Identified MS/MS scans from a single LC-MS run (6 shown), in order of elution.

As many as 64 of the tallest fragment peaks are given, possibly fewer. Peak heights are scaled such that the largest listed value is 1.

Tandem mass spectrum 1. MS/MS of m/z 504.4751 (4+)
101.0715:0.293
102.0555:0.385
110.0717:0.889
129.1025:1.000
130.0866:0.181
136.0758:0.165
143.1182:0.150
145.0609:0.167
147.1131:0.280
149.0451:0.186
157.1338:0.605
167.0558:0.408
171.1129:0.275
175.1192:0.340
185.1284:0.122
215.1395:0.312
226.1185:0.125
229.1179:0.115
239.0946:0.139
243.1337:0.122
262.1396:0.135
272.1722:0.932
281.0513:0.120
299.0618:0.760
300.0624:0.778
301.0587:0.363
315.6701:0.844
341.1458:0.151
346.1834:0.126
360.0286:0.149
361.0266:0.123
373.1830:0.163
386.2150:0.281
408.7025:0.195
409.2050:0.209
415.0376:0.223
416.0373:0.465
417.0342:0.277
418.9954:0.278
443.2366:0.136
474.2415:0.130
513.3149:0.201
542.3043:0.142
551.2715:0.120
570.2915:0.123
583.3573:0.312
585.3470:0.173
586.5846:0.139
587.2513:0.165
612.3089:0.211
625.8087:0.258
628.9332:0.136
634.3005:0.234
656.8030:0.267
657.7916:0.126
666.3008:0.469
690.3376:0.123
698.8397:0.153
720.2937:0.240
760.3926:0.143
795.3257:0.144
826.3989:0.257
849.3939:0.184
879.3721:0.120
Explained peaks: [(147.11, "y1"), (262.14, "y2"), (849.39, "y7"), (795.33, "y13++"), (879.37, "y15++"), (586.58, "y15+++"), (171.11, "b2"), (129.10, "y1-H2O"), (130.09, "y1-NH3"), (373.18, "b8-H2O++"), (143.12, "a2"), (102.06, "imm. E"), (110.07, "imm. H")]
Putative peptide: LGSPAHEAC[Carbamidomethyl]NEDNTEKDK
How sure: good
Modifications: carbamidomethylation on C9 | Matched intensity: 23% | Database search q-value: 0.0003 | Protein match: MyoD family inhibitor domain-containing protein (Mdfic, Q8BX65) | Organism: Mus musculus

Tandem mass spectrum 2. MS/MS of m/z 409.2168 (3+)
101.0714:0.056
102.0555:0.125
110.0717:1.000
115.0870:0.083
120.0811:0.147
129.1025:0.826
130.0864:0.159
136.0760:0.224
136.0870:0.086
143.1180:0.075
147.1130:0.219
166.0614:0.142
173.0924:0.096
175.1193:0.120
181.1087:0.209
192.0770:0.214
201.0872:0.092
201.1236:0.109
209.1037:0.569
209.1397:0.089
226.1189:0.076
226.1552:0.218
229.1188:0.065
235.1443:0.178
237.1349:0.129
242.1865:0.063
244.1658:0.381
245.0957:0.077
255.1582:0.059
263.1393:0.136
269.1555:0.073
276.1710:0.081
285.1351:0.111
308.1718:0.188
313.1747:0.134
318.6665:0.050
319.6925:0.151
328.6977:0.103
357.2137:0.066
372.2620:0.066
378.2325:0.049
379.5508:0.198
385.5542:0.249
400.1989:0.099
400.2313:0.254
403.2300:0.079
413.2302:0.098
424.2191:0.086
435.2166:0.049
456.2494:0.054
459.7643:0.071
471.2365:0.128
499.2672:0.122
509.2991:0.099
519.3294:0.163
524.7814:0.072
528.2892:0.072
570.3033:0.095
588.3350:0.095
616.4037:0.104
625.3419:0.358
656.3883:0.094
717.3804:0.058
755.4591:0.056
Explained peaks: [(175.12, "y1"), (400.23, "y4"), (528.29, "y5"), (625.34, "y6"), (313.17, "y6++"), (435.22, "y8++"), (242.19, "b2"), (357.21, "b3"), (101.07, "imm. Q")]
Putative peptide: IKDPM[Oxidation]PQGAPR
How sure: good
Modifications: oxidation on M5 | Matched intensity: 12% | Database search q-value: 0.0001 | Protein match: Phosphatidylinositol 3,4,5-trisphosphate-dependent Rac exchanger 1 protein (Prex1, Q69ZK0) | Organism: Mus musculus
Probably co-isolated: AHVYVHFKPK, charge 3, m/z 409.23; its peaks: y1 147.11, b2 209.10, y2 244.17, b3 308.17, y3 372.26, b4 471.24, y4 519.33, b5 570.30, y5 656.39, y6 755.46

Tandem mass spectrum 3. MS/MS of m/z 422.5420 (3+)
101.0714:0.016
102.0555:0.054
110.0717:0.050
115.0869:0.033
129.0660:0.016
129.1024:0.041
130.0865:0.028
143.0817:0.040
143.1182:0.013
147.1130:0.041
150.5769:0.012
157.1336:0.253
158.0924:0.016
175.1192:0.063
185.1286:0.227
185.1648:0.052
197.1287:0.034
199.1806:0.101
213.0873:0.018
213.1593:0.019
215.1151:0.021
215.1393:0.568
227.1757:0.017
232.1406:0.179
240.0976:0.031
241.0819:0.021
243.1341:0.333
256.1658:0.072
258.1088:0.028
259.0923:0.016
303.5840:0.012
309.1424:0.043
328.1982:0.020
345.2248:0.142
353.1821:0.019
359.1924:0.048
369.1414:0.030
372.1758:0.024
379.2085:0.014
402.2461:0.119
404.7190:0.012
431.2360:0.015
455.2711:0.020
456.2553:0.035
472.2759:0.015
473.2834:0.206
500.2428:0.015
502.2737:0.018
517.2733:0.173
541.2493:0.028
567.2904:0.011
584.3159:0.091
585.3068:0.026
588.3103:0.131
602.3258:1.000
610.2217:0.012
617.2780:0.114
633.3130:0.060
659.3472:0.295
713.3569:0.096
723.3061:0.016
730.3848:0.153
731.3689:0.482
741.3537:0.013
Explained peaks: [(147.11, "y1"), (359.19, "y3"), (472.28, "y4"), (541.25, "y9++"), (185.13, "b2"), (129.10, "y1-H2O"), (130.09, "y1-NH3"), (157.13, "a2"), (633.31, "precursor++"), (101.07, "imm. Q"), (110.07, "imm. H")]
Putative peptide: ALDNDQHLPDK
How sure: good
Modifications: none | Matched intensity: 14% | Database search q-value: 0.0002 | Protein match: E3 ubiquitin-protein ligase RNF213 (Rnf213, E9Q555) | Organism: Mus musculus

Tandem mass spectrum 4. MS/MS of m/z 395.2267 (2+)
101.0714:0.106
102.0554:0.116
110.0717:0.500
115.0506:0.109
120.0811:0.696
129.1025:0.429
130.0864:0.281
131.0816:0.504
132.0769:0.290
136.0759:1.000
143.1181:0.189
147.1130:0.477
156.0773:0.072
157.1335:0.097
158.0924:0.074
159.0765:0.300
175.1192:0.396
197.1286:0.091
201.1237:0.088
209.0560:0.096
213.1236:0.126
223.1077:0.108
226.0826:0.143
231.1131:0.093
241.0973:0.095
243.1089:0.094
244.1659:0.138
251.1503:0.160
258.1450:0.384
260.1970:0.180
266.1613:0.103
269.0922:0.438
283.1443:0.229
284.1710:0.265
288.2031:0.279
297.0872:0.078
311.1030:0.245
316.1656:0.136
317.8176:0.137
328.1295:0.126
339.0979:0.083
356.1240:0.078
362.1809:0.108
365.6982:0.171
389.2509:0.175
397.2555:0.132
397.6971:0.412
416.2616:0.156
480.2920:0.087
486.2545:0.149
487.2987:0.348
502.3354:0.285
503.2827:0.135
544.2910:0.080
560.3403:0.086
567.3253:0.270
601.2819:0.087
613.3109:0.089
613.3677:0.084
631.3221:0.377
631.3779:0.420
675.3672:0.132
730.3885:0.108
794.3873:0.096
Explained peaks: [(175.12, "y1"), (288.20, "y2"), (389.25, "y3"), (502.34, "y4"), (631.38, "y5"), (159.08, "b2"), (158.09, "y1-NH3"), (613.37, "y5-H2O"), (131.08, "a2"), (102.06, "imm. E")]
Putative peptide: SAELTLR
How sure: firm
Modifications: none | Matched intensity: 19% | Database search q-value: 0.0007 | Protein match: Coiled-coil domain-containing protein 88B (Ccdc88b, Q4QRL3) | Organism: Mus musculus
Probably co-isolated: NQFYSM[Oxidation]LHK, charge 3, m/z 395.19; its peaks: y1 147.11, b2 243.11, y2 284.17, y3 397.26, y4 544.29, y5 631.32, y6 794.39

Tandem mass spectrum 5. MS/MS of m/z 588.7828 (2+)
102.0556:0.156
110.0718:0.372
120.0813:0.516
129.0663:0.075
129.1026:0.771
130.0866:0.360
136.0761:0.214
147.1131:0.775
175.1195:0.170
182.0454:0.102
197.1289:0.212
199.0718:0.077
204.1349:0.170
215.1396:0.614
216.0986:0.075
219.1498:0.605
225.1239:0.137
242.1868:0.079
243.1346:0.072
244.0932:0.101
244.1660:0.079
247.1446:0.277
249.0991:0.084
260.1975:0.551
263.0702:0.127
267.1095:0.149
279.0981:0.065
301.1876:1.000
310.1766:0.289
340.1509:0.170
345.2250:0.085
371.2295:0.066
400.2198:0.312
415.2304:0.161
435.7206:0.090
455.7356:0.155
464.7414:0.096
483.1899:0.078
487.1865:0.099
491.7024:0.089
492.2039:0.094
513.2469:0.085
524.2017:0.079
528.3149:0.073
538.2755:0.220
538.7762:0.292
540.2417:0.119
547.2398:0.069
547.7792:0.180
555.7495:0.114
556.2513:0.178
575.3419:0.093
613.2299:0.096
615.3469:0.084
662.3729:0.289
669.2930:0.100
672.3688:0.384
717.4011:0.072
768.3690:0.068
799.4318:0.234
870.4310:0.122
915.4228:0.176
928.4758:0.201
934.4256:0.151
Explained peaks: [(147.11, "y1"), (204.13, "y2"), (301.19, "y3"), (415.23, "y4"), (528.31, "y5"), (615.35, "y6"), (672.37, "y7"), (934.43, "y9"), (243.13, "b2"), (129.10, "y1-H2O"), (130.09, "y1-NH3"), (870.43, "y9-CH4SO"), (225.12, "b2-H2O"), (340.15, "b3-H2O"), (487.19, "b4-H2O"), (102.06, "a1"), (215.14, "a2")]
Putative peptide: EIDM[Oxidation]GSLNPGK
How sure: firm
Modifications: oxidation on M4 | Matched intensity: 40% | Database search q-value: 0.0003 | Protein match: Hexokinase-2 (Hk2, O08528) | Organism: Mus musculus
Probably co-isolated: VFEHSSVELK, charge 2, m/z 587.81; its peaks: b2 247.14, y2 260.20, b4 513.25, y5 575.34, y6 662.37, y7 799.43, b8 915.42, y8 928.48

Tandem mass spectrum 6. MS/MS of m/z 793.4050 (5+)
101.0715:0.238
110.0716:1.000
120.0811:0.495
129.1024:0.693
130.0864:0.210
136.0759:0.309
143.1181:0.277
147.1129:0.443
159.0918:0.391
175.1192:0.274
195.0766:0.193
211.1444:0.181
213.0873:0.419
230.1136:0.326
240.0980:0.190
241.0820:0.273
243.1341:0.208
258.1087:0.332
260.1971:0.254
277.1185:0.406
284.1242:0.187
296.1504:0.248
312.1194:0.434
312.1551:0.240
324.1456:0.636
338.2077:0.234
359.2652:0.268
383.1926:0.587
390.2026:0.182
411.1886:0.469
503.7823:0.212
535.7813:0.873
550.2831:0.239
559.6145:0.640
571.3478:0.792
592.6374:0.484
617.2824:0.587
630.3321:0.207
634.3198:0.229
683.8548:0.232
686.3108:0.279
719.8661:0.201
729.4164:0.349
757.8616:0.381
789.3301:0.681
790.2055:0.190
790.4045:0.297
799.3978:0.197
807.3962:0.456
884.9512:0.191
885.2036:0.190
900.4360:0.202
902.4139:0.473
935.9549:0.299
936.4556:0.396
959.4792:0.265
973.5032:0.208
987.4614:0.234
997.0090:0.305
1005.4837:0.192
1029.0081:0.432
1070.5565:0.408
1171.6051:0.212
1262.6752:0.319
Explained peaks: [(147.11, "y1"), (260.20, "y2"), (359.27, "y3"), (571.35, "y5"), (729.42, "y7"), (973.50, "y9"), (1070.56, "y10"), (535.78, "y10++"), (1171.61, "y11"), (1029.01, "y18++"), (258.11, "b2"), (129.10, "y1-H2O"), (130.09, "y1-NH3"), (503.78, "y10-CH4SO++"), (997.01, "y18-CH4SO++"), (240.10, "b2-H2O"), (241.08, "b2-NH3"), (312.12, "b3-NH3"), (411.19, "b4-NH3"), (686.31, "b6-H2O"), (799.40, "b7-H2O"), (719.87, "b13-H2O++"), (101.07, "a1"), (230.11, "a2"), (211.14, "internal-IP"), (213.09, "internal-PD"), (243.13, "internal-EI"), (277.12, "internal-FE"), (284.12, "internal-PGE"), (312.16, "internal-PDV"), (383.19, "internal-APDV"), (390.20, "internal-FEI"), (110.07, "imm. H"), (120.08, "imm. F"), (136.08, "imm. Y")]
Putative peptide: QEAVFEILDKPGETHVIPYEM[Oxidation]LHVTPPM[Oxidation]SAPDVLK
How sure: good
Modifications: oxidation on M21 and oxidation on M28 | Matched intensity: 57% | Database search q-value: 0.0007 | Protein match: Sulfide:quinone oxidoreductase, mitochondrial (Sqor, Q9R112) | Organism: Mus musculus

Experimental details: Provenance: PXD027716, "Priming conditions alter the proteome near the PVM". Species: Mus musculus. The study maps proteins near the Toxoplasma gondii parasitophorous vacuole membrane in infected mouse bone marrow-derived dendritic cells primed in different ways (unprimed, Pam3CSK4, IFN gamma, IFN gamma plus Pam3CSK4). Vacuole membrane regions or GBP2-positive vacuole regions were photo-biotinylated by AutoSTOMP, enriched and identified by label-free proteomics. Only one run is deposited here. Experimental condition: strain: T. gondii ME49 expressing GFP and luciferase; material: bone marrow-derived dendritic cells; treatment: Toxoplasma gondii infection; time: 2 h post-infection. Proteolytic enzyme: trypsin. Instrument: Q Exactive HF; fragmentation: HCD.